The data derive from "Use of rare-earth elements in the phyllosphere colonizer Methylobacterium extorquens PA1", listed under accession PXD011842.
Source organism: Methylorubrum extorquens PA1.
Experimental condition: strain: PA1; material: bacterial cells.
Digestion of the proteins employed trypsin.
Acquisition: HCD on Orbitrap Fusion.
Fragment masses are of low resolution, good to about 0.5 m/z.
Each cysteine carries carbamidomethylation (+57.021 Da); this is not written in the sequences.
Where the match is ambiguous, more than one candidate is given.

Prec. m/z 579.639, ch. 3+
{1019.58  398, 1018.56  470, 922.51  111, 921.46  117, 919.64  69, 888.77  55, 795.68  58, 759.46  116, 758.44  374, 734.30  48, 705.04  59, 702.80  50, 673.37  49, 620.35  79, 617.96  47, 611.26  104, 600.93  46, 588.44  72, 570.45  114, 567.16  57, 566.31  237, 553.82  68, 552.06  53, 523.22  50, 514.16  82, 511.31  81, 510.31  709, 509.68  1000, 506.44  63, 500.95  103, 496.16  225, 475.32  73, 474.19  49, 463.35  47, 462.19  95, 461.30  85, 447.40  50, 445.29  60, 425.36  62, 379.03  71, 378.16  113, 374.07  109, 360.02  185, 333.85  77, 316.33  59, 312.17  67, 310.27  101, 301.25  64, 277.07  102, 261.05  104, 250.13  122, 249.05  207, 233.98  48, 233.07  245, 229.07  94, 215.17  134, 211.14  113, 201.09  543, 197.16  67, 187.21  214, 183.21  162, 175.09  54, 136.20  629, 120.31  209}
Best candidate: EVYLTLPYFDALHR
Match confidence: 0.99
Mods: none
Chemical formula: C83H121N19O22
Bonds covered: 11 of 13
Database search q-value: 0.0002
Precursor neutral mass: 1735.895 Da
Fragment assignments: 120.31 [Imm-F]; 136.20 [Imm-Y]; 175.09 [y1]; 201.09 [a2]; 211.14 [b2-H2O]; 229.07 [b2]; 312.17 [y2]; 374.07 [b3-H2O]; 378.16 [y9+++]; 425.36 [y3]; 461.30 [y7++]; 496.16 [y4]; 500.95 [y8-H2O++]; 509.68 [y8++]; 566.31 [y9++]; 588.44 [b5-H2O]; 611.26 [y5]; 673.37 [y11++]; 758.44 [y6]; 759.46 [y6 M+1]; 921.46 [y7]; 1018.56 [y8]